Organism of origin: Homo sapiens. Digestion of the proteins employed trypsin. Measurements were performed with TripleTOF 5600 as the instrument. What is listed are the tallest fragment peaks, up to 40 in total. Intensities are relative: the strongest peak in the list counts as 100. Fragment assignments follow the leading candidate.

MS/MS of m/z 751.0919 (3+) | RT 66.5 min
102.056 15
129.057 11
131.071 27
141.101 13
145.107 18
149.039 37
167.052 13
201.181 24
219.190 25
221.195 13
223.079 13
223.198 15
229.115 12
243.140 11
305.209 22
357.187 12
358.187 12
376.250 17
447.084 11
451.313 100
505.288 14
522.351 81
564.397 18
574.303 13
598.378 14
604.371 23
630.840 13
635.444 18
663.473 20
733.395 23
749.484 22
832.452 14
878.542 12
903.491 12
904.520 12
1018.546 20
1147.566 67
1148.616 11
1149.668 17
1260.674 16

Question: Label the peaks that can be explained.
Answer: 451.313: y1 +K(+304.21); 522.351: y2 +A; 635.444: y3 +L; 749.484: y4 +N; 878.542: y5 +E; 376.250: b1 +(+304.21)-A; 505.288: b2 +E; 604.371: b3 +V; 733.395: b4 +E; 903.491: b6 +VA; 1018.546: b7 +D; 1147.566: b8 +E; 1260.674: b9 +L; 102.056: immonium E

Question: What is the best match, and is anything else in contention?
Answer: (+304.21)-AEVEVADELLENLAK(+304.21) - very strong, 99%

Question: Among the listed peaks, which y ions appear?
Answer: y1, y2, y3, y4 and y5.

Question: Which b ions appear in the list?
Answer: b1, b2, b3, b4, b6, b7, b8 and b9.